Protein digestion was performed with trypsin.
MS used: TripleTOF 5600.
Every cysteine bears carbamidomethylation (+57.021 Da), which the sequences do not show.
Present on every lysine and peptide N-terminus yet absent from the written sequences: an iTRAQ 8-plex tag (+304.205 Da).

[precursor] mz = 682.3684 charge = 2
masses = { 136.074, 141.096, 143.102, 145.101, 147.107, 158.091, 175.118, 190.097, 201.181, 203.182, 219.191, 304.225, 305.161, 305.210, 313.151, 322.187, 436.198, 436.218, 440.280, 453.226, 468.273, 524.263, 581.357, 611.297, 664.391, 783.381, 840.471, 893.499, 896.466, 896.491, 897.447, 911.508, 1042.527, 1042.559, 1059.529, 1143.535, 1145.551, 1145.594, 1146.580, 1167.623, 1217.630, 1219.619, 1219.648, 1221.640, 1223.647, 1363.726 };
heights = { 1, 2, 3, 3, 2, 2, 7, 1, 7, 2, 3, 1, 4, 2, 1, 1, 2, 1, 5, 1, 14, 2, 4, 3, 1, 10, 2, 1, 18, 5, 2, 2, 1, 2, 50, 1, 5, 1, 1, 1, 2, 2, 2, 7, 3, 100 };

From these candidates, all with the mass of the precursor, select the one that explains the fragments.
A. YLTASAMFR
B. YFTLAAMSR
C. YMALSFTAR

The peptide is YLTASAMFR (A).

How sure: 99%
Interpreted peaks:
- 136.074: immonium Y
- 158.091: y1-NH3
- 175.118: y1
- 305.161: y2-NH3
- 305.210: cleaved tag
- 322.187: y2
- 436.198: y3-NH3
- 440.280: a1
- 453.226: y3
- 468.273: b1
- 524.263: y4
- 581.357: b2
- 611.297: y5
- 664.391: b3-H2O
- 783.381: y7
- 840.471: b5
- 893.499: b6-H2O
- 896.466: y8
- 911.508: b6
- 1042.559: b7
- 1363.726: precursor